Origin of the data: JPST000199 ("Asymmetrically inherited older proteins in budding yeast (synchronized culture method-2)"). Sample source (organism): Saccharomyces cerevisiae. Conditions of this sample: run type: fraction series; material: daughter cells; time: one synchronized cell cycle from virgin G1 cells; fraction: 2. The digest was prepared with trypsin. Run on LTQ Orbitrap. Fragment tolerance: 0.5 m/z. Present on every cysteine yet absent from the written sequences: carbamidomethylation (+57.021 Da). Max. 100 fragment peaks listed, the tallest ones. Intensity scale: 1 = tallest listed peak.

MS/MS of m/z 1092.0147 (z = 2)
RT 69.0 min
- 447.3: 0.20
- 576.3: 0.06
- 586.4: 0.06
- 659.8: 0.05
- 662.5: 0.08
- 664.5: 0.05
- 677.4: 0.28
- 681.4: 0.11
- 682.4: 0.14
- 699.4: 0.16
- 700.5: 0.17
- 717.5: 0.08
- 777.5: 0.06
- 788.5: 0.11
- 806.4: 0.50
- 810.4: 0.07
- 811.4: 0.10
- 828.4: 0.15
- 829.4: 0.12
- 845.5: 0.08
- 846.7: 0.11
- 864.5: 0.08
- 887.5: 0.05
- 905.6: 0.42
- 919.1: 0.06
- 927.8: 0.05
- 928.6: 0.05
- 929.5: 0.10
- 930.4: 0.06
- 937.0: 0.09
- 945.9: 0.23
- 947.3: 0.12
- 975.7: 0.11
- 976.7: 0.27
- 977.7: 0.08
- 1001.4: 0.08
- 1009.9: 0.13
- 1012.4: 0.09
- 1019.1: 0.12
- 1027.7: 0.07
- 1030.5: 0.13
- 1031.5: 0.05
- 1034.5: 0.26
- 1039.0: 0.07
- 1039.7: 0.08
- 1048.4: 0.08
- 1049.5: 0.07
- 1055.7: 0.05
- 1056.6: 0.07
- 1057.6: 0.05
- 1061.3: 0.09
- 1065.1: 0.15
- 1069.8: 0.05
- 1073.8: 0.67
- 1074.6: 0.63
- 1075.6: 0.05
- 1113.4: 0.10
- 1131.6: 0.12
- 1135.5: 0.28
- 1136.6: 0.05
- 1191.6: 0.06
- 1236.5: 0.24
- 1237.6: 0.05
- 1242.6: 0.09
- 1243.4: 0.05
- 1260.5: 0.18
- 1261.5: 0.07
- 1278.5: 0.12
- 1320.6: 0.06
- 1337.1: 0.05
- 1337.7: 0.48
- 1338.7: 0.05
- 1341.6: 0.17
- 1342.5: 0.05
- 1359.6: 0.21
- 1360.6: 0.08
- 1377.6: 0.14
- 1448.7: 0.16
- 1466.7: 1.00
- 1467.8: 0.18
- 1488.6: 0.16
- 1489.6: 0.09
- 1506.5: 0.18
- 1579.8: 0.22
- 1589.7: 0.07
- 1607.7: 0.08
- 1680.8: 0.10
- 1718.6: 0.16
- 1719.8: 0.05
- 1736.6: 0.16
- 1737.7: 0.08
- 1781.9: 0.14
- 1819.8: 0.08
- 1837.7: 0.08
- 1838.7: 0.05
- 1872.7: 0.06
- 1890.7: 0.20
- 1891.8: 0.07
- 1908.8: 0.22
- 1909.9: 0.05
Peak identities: 447.3 is y4, 677.4 is y6, 806.4 is y7, 905.6 is y8, 1034.5 is y9, 1135.5 is y10, 1236.5 is y11, 1337.7 is y12, 1466.7 is y13, 1579.8 is y14, 1680.8 is y15, 1781.9 is y16, 717.5 is b7, 947.3 is b9, 1048.4 is b10, 1278.5 is b12, 1377.6 is b13, 1607.7 is b15, 1736.6 is b16, 1837.7 is b17, 1908.8 is b18, 1019.1 is b19^2+, 887.5 is y8-H2O, 1320.6 is y12-NH3, 1448.7 is y13-H2O, 586.4 is b6-H2O, 699.4 is b7-H2O, 700.5 is b7-NH3, 828.4 is b8-H2O, 929.5 is b9-H2O, 1030.5 is b10-H2O, 1131.6 is b11-H2O, 1260.5 is b12-H2O, 1359.6 is b13-H2O, 1488.6 is b14-H2O, 1589.7 is b15-H2O, 1718.6 is b16-H2O, 1819.8 is b17-H2O, 1890.7 is b18-H2O, 1136.6 is y10 isotope, 1237.6 is y11 isotope, 1338.7 is y12 isotope, 1467.8 is y13 isotope, 1489.6 is b14-H2O isotope, 1737.7 is b16 isotope, 1838.7 is b17 isotope, 1909.9 is b18 isotope
Top hit: GNTETTIETTTEVETETAKQ (0.99)
Molecular formula: C88H147N23O41
Error: +1.1 ppm
Explained intensity: 59%
Backbone bonds with an ion: 16 of 19
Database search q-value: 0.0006
Precursor neutral mass: 2182.015 Da